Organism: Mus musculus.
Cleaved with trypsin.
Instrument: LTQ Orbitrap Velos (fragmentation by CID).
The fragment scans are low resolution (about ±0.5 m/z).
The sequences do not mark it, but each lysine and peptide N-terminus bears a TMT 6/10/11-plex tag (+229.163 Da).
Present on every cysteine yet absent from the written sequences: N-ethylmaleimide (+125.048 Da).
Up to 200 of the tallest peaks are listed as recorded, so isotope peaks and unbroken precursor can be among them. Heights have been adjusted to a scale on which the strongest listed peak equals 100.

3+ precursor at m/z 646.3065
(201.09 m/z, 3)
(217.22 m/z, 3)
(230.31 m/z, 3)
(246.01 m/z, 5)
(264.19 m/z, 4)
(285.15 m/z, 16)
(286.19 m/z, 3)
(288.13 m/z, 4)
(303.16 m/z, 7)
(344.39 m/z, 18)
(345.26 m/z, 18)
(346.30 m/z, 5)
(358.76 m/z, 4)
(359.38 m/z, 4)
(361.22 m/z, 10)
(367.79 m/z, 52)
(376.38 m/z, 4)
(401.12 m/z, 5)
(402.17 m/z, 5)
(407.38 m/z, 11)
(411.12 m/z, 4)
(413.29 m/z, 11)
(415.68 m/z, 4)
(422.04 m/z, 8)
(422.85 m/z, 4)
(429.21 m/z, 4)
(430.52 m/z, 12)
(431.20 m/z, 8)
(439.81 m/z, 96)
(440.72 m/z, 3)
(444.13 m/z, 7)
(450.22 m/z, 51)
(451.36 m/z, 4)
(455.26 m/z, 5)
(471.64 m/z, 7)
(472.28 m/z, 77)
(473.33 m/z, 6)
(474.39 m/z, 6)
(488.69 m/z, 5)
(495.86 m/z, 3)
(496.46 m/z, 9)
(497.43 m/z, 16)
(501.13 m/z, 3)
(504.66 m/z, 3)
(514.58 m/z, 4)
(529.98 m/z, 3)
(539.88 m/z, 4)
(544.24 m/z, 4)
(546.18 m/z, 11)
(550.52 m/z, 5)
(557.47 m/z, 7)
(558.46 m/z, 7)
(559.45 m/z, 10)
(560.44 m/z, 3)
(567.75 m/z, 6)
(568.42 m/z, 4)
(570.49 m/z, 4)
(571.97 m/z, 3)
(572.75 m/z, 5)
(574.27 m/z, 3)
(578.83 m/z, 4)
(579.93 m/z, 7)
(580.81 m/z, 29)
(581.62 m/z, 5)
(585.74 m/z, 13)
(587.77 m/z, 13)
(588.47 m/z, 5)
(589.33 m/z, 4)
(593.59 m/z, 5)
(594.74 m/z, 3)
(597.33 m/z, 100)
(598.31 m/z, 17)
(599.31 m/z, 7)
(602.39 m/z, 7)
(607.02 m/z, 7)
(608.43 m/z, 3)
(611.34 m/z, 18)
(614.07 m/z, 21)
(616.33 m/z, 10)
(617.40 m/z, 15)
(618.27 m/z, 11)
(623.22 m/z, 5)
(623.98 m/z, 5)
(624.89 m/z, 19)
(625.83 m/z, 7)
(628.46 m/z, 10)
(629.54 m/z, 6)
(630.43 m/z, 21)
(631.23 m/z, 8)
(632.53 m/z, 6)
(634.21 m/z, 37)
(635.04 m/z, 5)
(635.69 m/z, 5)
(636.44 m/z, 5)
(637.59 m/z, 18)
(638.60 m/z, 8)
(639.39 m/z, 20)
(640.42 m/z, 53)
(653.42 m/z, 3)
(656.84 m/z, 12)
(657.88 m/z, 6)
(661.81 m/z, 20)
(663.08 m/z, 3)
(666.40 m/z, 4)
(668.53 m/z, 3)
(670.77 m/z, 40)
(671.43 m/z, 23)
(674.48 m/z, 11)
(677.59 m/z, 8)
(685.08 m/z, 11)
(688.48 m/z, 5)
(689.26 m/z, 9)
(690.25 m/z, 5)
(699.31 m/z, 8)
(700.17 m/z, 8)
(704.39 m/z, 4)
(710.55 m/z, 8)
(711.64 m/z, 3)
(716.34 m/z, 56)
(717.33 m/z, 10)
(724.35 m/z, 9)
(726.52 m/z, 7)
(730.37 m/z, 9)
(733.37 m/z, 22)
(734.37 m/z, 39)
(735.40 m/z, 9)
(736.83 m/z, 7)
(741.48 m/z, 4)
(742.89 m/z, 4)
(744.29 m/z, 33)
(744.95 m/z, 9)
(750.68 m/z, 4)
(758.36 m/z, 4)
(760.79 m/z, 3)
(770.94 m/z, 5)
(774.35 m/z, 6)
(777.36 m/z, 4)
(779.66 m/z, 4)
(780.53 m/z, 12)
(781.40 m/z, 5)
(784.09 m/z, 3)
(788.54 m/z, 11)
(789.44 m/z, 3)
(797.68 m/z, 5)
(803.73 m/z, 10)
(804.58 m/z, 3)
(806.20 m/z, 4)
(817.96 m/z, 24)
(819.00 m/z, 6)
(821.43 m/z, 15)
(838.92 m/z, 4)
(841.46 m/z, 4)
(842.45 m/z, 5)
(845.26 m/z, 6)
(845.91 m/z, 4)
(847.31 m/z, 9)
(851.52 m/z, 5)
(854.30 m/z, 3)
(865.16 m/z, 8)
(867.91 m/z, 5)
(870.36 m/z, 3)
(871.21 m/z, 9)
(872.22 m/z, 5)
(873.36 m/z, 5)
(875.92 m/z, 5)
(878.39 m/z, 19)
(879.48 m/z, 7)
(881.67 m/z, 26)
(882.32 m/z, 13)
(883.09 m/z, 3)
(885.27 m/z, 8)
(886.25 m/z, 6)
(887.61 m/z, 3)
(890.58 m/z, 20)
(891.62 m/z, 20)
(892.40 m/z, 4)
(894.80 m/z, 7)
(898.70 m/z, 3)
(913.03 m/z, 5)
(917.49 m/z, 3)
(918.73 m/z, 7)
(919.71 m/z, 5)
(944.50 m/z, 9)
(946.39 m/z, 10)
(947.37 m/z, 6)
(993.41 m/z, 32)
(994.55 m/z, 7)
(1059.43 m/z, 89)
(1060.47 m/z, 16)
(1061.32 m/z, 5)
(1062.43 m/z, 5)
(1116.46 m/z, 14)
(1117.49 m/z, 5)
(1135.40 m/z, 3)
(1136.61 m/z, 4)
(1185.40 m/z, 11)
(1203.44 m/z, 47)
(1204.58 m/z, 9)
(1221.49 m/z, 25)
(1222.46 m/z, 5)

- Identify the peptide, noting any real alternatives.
  * NQPFCDGSHFFQR | 99%

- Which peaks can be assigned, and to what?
  - y2-H2O or b3(2+), 285.15
- y2, 303.16
- y5(2+), 367.79
- y7(2+), 439.81
- y3, 450.22
- y3 M+1, 451.36
- b2, 472.28
- b2 M+1, 473.33
- y8(2+), 497.43
- y4, 597.33
- y4 M+1, 598.31
- y9(2+), 611.34
- precursor-H2O(3+), 640.42
- b9-H2O(2+), 661.81
- b9(2+), 670.77
- y10(2+), 685.08
- b4-NH3, 699.31
- b4, 716.34
- y11(2+), 733.37
- y5, 734.37
- y5 M+1, 735.40
- b10(2+), 744.29
- b11(2+), 817.96
- y6, 821.43
- y7, 878.39
- y7 M+1, 879.48
- b5, 944.50
- y8, 993.41
- y8 M+1, 994.55
- b6, 1059.43
- b6 M+1, 1060.47
- b7, 1116.46
- b7 M+1, 1117.49
- b8, 1203.44
- b8 M+1, 1204.58
- y9, 1221.49
- y9 M+1, 1222.46

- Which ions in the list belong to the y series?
  y2, y3, y4, y5, y6, y7, y8, y9, y10 and y11.

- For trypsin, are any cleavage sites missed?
  Count: 0.

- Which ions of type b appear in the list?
  b2, b4, b5, b6, b7, b8, b9, b10 and b11.

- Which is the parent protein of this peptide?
  CDGSH iron-sulfur domain-containing protein 3, mitochondrial (Cisd3, B1AR13), residues 77 to 89.